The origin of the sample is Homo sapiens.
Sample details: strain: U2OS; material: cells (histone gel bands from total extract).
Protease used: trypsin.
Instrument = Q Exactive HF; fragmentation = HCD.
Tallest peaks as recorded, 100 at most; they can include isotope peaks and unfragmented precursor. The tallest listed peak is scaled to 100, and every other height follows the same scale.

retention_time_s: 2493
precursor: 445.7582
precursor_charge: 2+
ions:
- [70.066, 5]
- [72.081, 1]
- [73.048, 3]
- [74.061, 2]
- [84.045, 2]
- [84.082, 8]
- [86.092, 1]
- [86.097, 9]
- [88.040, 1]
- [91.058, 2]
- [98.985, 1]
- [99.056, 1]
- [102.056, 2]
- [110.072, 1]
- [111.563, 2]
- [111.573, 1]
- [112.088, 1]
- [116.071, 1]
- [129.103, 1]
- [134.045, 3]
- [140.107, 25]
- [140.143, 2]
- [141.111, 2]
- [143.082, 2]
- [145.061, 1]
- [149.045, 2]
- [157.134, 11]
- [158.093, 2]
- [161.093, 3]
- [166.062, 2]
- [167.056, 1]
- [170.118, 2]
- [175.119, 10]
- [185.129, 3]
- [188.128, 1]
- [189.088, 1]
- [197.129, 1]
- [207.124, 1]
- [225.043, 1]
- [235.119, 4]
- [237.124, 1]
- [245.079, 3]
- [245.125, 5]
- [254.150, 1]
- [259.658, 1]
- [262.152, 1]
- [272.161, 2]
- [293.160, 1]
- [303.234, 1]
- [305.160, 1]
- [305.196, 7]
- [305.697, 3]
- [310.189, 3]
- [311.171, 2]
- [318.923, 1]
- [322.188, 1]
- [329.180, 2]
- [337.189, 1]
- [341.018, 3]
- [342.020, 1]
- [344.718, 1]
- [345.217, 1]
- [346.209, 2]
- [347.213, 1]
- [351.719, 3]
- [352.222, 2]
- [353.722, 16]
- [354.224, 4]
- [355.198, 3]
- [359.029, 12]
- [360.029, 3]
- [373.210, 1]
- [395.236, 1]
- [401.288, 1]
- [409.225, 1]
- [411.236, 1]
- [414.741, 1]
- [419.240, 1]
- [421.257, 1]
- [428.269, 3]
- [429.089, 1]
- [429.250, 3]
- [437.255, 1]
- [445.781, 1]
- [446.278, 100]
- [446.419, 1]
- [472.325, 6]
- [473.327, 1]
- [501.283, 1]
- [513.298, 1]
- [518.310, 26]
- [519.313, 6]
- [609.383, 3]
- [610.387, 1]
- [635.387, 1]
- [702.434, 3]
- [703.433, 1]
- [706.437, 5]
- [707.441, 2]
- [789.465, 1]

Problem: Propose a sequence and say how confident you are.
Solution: TSK[Propionyl]PVFR (probable)

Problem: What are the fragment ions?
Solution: 518.310 (y4), 175.119 (y1), 519.313 (y4 iso1), 70.066 (immonium P), 702.434 (y5), 161.093 (a2), 355.198 (b3-H2O), 351.719 (y5^2+), 74.061 (a1), 158.093 (y1-NH3), 352.222 (y5^2+ iso1), 189.088 (b2), 373.210 (b3), 703.433 (y5 iso1), 322.188 (y2), 501.283 (y4-NH3), 112.088 (immonium R-NH3), 305.160 (y2-NH3), 421.257 (y3), 72.081 (immonium V), 789.465 (y6), 259.658 (y4^2+), 395.236 (y6^2+)

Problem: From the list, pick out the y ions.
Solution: y1, y2, y3, y4, y5 and y6.

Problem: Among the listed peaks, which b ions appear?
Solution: b2 and b3.

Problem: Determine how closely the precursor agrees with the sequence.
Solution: That is an error of -0.3 ppm, since the calculated m/z is 445.7584.